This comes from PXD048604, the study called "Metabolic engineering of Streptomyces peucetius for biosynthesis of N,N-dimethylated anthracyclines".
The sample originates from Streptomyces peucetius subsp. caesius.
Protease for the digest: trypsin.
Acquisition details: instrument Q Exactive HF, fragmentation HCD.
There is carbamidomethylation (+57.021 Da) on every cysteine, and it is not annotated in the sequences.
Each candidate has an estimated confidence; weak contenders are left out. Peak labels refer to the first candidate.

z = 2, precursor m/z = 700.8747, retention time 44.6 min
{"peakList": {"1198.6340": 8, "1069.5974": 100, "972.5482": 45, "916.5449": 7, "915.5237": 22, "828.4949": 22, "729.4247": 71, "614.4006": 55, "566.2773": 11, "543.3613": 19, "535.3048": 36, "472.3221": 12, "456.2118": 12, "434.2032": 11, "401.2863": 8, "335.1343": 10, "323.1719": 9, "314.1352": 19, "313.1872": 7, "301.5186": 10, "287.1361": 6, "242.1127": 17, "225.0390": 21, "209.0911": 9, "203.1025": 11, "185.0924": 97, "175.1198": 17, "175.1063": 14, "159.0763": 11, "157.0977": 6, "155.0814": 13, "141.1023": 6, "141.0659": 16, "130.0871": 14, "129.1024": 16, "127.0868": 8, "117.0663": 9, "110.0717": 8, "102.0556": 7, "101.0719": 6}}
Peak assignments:
y1 +R: 175.12
y3 +LL: 401.29
y4 +A: 472.32
y5 +A: 543.36
y6 +A: 614.40
y7 +D: 729.42
y8 +V: 828.49
y9 +S: 915.52
y10 +G: 972.55
y11 +P: 1069.60
y11²⁺: 535.30
y12 +E: 1198.63
b2 +TT: 203.10
b2-H2O: 185.09
b3-H2O: 314.14
a2: 175.11
internal PG-CO: 127.09
internal PG: 155.08
internal PGS: 242.11
internal PGSVD: 456.21
imm E: 102.06
Top hit: TTEPGSVDAAALLR, probability 99%
Formula: C59H101N17O22 | Calculated monoisotopic mass: 1399.7307 Da | Precursor error: +3.0 ppm | Intensity explained: 76% | Cleavages seen: 11 of 13 | Neutral mass: 1399.735 Da | Residues the ladder does not order: none